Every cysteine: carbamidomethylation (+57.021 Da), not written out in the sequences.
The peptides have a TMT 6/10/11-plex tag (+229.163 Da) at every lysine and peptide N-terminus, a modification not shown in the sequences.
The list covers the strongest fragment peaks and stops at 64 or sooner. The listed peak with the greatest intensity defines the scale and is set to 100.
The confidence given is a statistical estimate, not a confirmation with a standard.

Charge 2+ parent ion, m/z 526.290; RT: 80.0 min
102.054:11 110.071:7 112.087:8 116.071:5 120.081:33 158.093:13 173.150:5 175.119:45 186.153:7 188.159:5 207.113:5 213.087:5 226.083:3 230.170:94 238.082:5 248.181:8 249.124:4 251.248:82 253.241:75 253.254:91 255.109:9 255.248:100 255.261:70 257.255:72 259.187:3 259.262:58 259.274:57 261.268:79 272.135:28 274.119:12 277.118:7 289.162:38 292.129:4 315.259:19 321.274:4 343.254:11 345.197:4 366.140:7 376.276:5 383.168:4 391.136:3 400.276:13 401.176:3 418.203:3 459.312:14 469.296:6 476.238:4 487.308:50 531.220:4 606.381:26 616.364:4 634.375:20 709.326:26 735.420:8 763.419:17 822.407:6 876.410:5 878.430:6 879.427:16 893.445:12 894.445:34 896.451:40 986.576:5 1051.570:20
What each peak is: 175.119 (y1 +R), 289.162 (y2 +N), 418.203 (y3 +E), 709.326 (y6 +GSF), 343.254 (b1 +I), 400.276 (b2 +G), 487.308 (b3 +S), 634.375 (b4 +F), 763.419 (b5 +E), 158.093 (y1-NH3), 272.135 (y2-NH3), 401.176 (y3-NH3), 469.296 (b3-H2O), 616.364 (b4-H2O), 315.259 (a1), 459.312 (a3), 606.381 (a4), 735.420 (a5), 1051.570 (precursor), 274.119 (GSF-H2O internal), 292.129 (GSF internal), 102.054 (imm E), 112.087 (imm R-NH3), 120.081 (imm F), 230.170 (intact tag)
Call: IGSFENR
Probability correct: 99%
Competing matches: none
PTMs: only the fixed ones; Chemical formula: C43[13C]4H75N12[15N]O14; Calculated monoisotopic mass: 1050.5661 Da; Explained intensity: 36%; Bond coverage: 6 of 6; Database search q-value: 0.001; Source protein: Uncharacterized protein (MGAL_10B028229, A0A8B6HCM0); Location: 48-54; Observed mass: 1050.565 Da

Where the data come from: The origin of the sample is Mytilus galloprovincialis. Conditions of this sample: material: oocytes; multiplexed conditions: seawater control, DMSO 1.5 M, ethylene glycol 1.5 M, each cryoprotectant with flash freezing or monitored slow freezing; fraction: 4. For digestion, trypsin was used. The spectra were recorded on LTQ Orbitrap Elite.